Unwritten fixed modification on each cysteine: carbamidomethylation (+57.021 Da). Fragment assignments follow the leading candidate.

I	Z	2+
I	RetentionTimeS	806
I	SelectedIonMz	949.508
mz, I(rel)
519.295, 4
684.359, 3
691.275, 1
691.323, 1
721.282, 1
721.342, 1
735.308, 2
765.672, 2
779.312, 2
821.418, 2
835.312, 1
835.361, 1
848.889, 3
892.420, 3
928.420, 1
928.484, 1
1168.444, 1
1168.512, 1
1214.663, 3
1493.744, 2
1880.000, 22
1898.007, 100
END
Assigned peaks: 519.295 = y(4); 684.359 = b(6); 721.342 = y(13)-17^2; 1214.663 = y(11); 1898.007 = precursor
Top hit: IGRIEDVTPVPSDSTRR (60%)
Observed mass: 1897.001 Da

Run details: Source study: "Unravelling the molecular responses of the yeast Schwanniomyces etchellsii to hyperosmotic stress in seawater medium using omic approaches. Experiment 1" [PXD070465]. The sample: organism: Schwanniomyces etchellsii; strain: CECT 11406; material: yeast cells. The peptides come from proteins digested with trypsin. Acquisition was done on TripleTOF 6600+.